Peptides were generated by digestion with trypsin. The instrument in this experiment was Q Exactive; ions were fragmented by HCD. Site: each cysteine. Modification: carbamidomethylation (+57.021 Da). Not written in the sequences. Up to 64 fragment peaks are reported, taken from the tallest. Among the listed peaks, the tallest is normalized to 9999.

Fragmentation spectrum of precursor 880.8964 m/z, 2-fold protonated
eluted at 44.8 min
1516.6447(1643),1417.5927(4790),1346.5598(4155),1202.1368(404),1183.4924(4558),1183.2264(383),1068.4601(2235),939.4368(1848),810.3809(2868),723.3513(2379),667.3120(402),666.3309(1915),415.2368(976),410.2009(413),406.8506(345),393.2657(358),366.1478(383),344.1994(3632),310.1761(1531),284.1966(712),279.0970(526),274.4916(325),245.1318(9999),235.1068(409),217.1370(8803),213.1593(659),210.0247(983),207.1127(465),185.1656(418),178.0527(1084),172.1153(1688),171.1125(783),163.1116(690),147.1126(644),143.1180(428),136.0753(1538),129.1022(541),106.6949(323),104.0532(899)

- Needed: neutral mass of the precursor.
  By the relation M = (m/z − 1.00728) × 2, M is 1759.778 Da.

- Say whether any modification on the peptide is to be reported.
  Yes, it has oxidation on M1.

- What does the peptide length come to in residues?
  The peptide is 15 residues long.

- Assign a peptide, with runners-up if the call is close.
  1. M[+15.9949]LVAFDEESGPCVYK (95%)

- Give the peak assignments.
  1183.49 = y10; 810.38 = y7; 723.35 = y6; 1068.46 = y9; 666.33 = y5; 136.08 = Imm-Y; 310.18 = y2; 104.05 = Imm-M; 284.20 = int. LVA; 147.11 = y1; 129.10 = y1-H2O

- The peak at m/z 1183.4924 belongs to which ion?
  m/z 1183.4924 is identified as y10, representing the last 10 residues (DEESGPCVYK), charge 1+.

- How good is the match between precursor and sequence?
  That is an error of -0.8 ppm, since the calculated m/z is 880.8971.

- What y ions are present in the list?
  y1, y2, y5, y6, y7, y9 and y10.